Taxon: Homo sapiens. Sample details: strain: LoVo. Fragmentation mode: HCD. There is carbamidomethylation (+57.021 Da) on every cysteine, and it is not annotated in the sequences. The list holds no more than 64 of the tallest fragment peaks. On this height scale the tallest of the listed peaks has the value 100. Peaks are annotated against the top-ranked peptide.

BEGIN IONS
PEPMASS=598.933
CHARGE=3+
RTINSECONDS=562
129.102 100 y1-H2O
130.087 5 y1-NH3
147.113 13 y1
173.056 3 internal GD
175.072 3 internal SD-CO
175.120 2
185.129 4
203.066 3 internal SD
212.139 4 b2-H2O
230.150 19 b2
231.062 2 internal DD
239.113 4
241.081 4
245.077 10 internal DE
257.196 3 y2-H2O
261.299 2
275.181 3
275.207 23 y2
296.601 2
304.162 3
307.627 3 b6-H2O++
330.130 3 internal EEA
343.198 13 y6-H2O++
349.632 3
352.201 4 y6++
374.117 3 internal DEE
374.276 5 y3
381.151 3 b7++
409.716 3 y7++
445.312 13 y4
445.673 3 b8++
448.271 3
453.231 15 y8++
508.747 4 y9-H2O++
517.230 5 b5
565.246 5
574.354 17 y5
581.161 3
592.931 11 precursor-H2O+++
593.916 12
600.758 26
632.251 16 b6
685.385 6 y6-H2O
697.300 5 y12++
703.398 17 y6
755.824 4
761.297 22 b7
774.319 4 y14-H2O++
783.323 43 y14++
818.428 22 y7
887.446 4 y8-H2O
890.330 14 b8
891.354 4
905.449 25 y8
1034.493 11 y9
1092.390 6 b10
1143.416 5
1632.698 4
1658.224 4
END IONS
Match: TKGDDDEESDEEAVKK
Probability correct: 99%
Modified residues: none
Elemental formula: C71H115N19O35
Cleavages seen: 13 of 15
Source protein: U4/U6 small nuclear ribonucleoprotein Prp3 (PRPF3, O43395)
Protein positions: 611-626
Residues whose order the peaks leave open: T1-K2, G3-D4